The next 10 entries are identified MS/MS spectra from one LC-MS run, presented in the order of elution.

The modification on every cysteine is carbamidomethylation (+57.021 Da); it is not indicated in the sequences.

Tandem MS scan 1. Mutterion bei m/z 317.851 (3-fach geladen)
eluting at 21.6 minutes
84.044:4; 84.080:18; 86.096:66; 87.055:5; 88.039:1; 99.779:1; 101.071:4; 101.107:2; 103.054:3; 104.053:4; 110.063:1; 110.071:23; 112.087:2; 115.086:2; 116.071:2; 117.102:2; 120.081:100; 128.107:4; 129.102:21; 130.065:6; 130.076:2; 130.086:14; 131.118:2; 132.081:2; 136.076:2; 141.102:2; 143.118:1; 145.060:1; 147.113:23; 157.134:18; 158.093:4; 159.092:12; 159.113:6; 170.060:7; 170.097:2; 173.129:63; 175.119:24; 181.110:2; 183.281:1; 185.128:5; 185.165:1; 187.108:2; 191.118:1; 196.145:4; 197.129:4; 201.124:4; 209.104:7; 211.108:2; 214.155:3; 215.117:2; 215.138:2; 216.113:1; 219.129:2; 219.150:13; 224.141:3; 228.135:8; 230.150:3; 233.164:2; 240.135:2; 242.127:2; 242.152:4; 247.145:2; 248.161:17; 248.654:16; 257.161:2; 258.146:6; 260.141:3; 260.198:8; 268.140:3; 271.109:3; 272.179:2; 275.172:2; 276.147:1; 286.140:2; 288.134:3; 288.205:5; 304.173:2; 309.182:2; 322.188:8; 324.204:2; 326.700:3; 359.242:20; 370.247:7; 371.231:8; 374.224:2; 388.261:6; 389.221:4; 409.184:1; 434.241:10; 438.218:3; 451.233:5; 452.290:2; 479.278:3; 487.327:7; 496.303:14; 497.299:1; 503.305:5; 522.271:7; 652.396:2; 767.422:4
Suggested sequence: ALDGVHAIR (very high)
Share of listed intensity explained: 30% | Source protein: RNA recognition motif-containing protein (TGME49_320100, A0A125YP27)
Fragment assignments:
86.096	imm(L/I)
88.039	imm(D)
110.071	imm(H)
112.087	imm(R-NH3)
157.134	a2
158.093	y1-NH3
175.119	y1
185.128	b2
248.654	y4++
286.140	LDG internal
288.205	y2
322.188	HAI internal
326.700	y6++
359.242	y3
389.221	b8++
409.184	DGVH internal
479.278	y4-NH3
496.303	y4
652.396	y6
767.422	y7

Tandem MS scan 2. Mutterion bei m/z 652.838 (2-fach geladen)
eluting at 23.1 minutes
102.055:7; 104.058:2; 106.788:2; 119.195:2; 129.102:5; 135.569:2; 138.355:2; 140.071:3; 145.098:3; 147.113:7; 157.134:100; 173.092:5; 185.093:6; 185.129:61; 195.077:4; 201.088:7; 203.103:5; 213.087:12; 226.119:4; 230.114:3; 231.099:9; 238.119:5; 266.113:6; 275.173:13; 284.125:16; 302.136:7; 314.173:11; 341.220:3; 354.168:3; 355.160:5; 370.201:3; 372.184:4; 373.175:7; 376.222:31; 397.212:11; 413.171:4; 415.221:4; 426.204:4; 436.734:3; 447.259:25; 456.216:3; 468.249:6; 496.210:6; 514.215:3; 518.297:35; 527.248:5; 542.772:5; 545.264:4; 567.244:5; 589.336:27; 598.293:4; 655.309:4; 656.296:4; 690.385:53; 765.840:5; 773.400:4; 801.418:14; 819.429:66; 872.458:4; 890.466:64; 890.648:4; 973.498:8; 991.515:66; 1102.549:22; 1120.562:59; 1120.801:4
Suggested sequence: AIETAETAAATGAK (very high)
Share of listed intensity explained: 86% | Source protein: Nucleosome assembly protein (Nap) protein (TGME49_256060, S8GBJ8)
Fragment assignments:
102.055	imm(E)
129.102	y1-H2O
145.098	TA-CO internal
147.113	y1
157.134	a2
173.092	TA internal
185.129	b2
201.088	AE internal
203.103	ET-CO internal
213.087	ET-H2O internal
230.114	ATG internal
231.099	ET internal
275.173	y3
284.125	ETA-H2O internal
302.136	ETA internal
314.173	b3
373.175	AETA internal
376.222	y4
397.212	b4-H2O
415.221	b4
436.734	y10-H2O++
447.259	y5
468.249	b5-H2O
518.297	y6
589.336	y7
690.385	y8
801.418	y9-H2O
819.429	y9
872.458	y10-H2O
890.466	y10
973.498	y11-H2O
991.515	y11
1102.549	y12-H2O
1120.562	y12

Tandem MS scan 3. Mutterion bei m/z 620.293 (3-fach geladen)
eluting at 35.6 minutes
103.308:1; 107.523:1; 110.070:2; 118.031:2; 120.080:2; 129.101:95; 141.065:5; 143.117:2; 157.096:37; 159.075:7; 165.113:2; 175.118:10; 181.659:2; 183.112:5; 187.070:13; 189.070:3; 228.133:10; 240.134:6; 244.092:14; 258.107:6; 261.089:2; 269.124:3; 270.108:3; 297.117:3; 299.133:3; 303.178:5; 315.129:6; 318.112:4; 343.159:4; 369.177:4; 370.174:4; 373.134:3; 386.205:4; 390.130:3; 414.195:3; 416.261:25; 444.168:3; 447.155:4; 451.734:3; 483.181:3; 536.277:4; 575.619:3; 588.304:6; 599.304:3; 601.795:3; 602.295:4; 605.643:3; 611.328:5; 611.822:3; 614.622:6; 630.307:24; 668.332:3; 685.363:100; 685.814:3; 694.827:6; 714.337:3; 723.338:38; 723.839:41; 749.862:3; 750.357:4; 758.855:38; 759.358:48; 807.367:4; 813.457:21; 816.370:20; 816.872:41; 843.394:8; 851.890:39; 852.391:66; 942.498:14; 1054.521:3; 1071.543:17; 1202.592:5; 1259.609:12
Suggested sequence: GVADAGEGMEEKPGDIQR (very high)
Share of listed intensity explained: 86% | Source protein: Uncharacterized protein (TGME49_217680, S8EUV4)
Fragment assignments:
129.101	a2
157.096	b2
159.075	AD-CO internal
175.118	y1
187.070	AD internal
189.070	GM internal
228.133	b3
244.092	DAG internal
258.107	ADA internal
261.089	ME internal
270.108	PGD internal
303.178	y2
315.129	ADAG internal
318.112	EGM internal
343.159	b4
373.134	DAGE internal
386.205	a5
390.130	MEE internal
414.195	b5
416.261	y3
447.155	EGME internal
536.277	y9++
588.304	y5
601.795	y10++
602.295	y10++ isotope
614.622	parent-NH3+++
630.307	y11++
668.332	y6-NH3
685.363	y6
685.814	y12-H2O++
694.827	y12++
714.337	y13-H2O++
723.338	y13++
723.839	y13++ isotope
758.855	y14++
759.358	y14++ isotope
807.367	y15-H2O++
813.457	y7
816.370	y15++
851.890	y16++
852.391	y16++ isotope
942.498	y8
1054.521	y9-NH3
1071.543	y9
1202.592	y10
1259.609	y11

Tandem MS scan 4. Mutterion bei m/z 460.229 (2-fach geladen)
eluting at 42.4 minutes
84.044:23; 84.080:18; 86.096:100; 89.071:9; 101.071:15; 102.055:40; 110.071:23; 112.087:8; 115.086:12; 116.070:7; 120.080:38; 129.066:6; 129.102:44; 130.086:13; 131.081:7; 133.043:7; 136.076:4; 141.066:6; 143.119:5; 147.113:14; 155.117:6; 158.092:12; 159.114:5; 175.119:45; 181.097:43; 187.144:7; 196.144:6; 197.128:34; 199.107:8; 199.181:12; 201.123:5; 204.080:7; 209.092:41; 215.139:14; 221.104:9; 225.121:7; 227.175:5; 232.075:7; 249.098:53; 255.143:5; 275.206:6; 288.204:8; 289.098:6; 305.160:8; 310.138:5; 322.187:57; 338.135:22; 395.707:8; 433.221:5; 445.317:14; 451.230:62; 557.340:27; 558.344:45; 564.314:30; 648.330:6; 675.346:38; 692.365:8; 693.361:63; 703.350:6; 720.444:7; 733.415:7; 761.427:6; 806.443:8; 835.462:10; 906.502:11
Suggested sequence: EPEIEFR (very high)
Share of listed intensity explained: 51% | Source protein: Alveolin domain containing intermediate filament IMC6 (IMC6, S8F8Q1)
Fragment assignments:
84.044	imm(E-H2O)
86.096	imm(L/I)
102.055	a1
112.087	imm(R-NH3)
120.080	imm(F)
158.092	y1-NH3
175.119	y1
199.107	a2
209.092	b2-H2O
305.160	y2-NH3
322.187	y2
338.135	b3-H2O
395.707	y6++
433.221	y3-H2O
451.230	y3
564.314	y4
675.346	y5-H2O
693.361	y5

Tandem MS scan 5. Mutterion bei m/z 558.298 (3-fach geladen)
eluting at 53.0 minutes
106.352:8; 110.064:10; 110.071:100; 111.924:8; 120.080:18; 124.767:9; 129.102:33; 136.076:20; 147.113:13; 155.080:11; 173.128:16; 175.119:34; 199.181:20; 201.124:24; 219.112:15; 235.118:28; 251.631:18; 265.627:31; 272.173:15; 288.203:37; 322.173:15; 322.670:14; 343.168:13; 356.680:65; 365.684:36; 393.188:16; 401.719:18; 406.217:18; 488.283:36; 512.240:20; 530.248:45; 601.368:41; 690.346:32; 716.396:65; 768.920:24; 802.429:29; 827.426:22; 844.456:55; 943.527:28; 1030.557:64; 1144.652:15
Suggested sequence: HPTGHLSVQDIAELR (very high)
Share of listed intensity explained: 70% | Source protein: Signal peptidase (TGME49_214090, S8EZH5)
Fragment assignments:
110.071	imm(H)
173.128	LS-CO internal
175.119	y1
201.124	LS internal
235.118	b2
265.627	b5++
288.203	y2
322.173	b6++
356.680	b7-H2O++
365.684	b7++
393.188	b4
406.217	b8-H2O++
488.283	y4
512.240	b5-H2O
530.248	b5
601.368	y5
716.396	y6
827.426	y7-NH3
844.456	y7
943.527	y8
1030.557	y9

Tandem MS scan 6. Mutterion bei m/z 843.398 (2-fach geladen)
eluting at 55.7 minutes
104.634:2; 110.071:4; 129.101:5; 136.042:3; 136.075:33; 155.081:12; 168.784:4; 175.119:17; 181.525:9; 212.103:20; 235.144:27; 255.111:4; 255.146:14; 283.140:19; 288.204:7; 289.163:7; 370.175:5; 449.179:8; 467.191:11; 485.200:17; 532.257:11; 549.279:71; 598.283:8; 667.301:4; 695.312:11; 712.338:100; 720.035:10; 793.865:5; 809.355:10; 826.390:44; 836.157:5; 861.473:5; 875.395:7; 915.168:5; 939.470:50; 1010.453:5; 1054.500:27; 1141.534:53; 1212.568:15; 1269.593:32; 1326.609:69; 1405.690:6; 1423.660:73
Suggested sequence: VYPGGASDLNYPYNR (very high)
Share of listed intensity explained: 86% | Source protein: Ubiquitin carboxyl-terminal hydrolase family 2 protein (TGME49_289330, S8F383)
Fragment assignments:
136.075	imm(Y)
155.081	PG internal
175.119	y1
212.103	PGG internal
235.144	a2
283.140	PGGA internal
289.163	y2
370.175	PGGAS internal
485.200	PGGASD internal
532.257	y4-NH3
549.279	y4
598.283	y10-NH3++
695.312	y5-NH3
712.338	y5
793.865	y14++
809.355	y6-NH3
826.390	y6
939.470	y7
1054.500	y8
1141.534	y9
1212.568	y10
1269.593	y11
1326.609	y12
1423.660	y13

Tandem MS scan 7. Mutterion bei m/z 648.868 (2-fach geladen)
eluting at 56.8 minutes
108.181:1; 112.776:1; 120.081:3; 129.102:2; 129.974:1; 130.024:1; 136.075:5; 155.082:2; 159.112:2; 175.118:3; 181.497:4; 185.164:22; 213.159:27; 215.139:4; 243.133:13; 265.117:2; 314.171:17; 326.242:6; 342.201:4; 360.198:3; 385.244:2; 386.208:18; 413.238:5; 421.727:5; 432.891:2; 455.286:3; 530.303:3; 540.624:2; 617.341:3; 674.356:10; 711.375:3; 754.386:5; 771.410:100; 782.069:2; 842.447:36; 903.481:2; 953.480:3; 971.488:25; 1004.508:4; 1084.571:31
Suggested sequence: LVLEAPGSGIGQR (very high)
Share of listed intensity explained: 90% | Source protein: Uncharacterized protein (TGME49_234230, S8EWV4)
Fragment assignments:
155.082	PG internal
175.118	y1
185.164	a2
213.159	b2
215.139	LE-CO internal
243.133	LE internal
314.171	LEA internal
326.242	b3
342.201	VLE internal
360.198	y3
386.208	y8++
413.238	VLEA internal
421.727	y9++
455.286	b4
530.303	y5
617.341	y6
674.356	y7
754.386	y8-NH3
771.410	y8
842.447	y9
953.480	y10-H2O
971.488	y10
1084.571	y11

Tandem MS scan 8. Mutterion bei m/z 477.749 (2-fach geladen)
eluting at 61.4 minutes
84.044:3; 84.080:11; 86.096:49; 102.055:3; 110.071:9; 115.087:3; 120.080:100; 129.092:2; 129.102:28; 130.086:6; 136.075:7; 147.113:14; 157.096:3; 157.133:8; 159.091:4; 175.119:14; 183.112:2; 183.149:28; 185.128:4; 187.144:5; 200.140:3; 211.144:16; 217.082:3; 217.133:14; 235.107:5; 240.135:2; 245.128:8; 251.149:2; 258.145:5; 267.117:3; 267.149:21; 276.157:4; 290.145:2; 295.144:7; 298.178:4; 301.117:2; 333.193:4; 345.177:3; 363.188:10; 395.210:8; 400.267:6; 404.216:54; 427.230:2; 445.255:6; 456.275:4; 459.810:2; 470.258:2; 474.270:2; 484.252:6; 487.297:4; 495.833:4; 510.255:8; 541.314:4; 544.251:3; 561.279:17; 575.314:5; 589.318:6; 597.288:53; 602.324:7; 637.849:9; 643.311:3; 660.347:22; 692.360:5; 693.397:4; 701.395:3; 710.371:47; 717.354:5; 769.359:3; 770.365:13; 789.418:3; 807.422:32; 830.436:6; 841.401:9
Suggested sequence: FPLSFSEK (very high)
Share of listed intensity explained: 67% | Source protein: Actin like protein ALP2a (ALP2A, A0A125YYA2)
Fragment assignments:
84.044	imm(E-H2O)
84.080	imm(K-NH3)
86.096	imm(L/I)
102.055	imm(E)
120.080	imm(F)
129.102	y1-H2O
130.086	y1-NH3
147.113	y1
183.149	PL-CO internal
211.144	PL internal
217.082	SE internal
217.133	a2
235.107	SF internal
245.128	b2
258.145	y2-H2O
276.157	y2
290.145	y5-H2O++
298.178	PLS internal
345.177	y3-H2O
363.188	y3
395.210	y7-H2O++
404.216	y7++
427.230	b4-H2O
510.255	y4
597.288	y5
692.360	y6-H2O
710.371	y6
789.418	y7-H2O
807.422	y7

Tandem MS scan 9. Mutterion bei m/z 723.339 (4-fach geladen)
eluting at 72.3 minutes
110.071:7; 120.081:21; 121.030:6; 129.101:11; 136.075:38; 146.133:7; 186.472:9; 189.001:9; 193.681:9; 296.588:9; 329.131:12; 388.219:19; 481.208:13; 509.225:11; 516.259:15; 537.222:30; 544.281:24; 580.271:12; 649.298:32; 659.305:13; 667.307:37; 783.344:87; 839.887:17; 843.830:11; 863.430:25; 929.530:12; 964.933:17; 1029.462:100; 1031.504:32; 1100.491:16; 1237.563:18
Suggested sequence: DHLDVSPVVSYLPACHAPSGEDGGPASR (high)
Share of listed intensity explained: 80% | Source protein: Actin-like protein ALP3b (ALP3B, S8G0J3)
Fragment assignments:
110.071	imm(H)
136.075	imm(Y)
329.131	PAC internal
481.208	b4
516.259	b10-H2O++
537.222	PACHA internal
544.281	y6
580.271	b5
649.298	b6-H2O
659.305	y7
667.307	b6
783.344	y16++
839.887	y17++
863.430	b8
964.933	y19++
1029.462	y11
1031.504	b10-H2O
1100.491	y12
1237.563	y13

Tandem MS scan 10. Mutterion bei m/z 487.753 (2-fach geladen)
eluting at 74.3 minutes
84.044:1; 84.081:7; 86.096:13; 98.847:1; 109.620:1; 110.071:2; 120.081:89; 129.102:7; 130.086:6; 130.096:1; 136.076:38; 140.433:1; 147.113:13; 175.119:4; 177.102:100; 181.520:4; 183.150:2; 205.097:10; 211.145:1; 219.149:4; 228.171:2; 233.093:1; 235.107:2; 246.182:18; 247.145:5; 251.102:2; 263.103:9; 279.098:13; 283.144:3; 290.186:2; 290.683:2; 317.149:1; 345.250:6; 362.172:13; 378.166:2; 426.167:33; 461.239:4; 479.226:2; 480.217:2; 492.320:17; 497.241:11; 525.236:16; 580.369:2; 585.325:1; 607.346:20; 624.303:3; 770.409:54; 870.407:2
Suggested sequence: GFYDFVVK (very high)
Share of listed intensity explained: 88% | Source protein: protein disulfide-isomerase (TGME49_238040, S8GGD3)
Fragment assignments:
84.081	imm(K-NH3)
120.081	imm(F)
129.102	y1-H2O
130.086	y1-NH3
136.076	imm(Y)
147.113	y1
177.102	a2
205.097	b2
219.149	FV-CO internal
228.171	y2-H2O
235.107	DF-CO internal
246.182	y2
247.145	FV internal
251.102	YD-CO internal
263.103	DF internal
279.098	YD internal
345.250	y3
362.172	DFV internal
426.167	FYD internal
461.239	DFVV internal
492.320	y4
525.236	YDFV internal
607.346	y5
770.409	y6

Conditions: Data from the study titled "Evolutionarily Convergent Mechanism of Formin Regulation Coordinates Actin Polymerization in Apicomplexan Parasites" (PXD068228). The sample originates from Toxoplasma gondii ME49. Bead-bound proteins boiled in reducing buffer, partly separated on 12% Bis-Tris gel, Coomassie-stained, excised, reduced, alkylated, trypsin-digested in gel; 2 h C18 nanoLC on Orbitrap Eclipse, data-dependent HCD MS2. Sample details: strain: ME49; extract: in-gel tryptic digest. The proteins were cleaved with trypsin. Data acquired on Orbitrap Eclipse.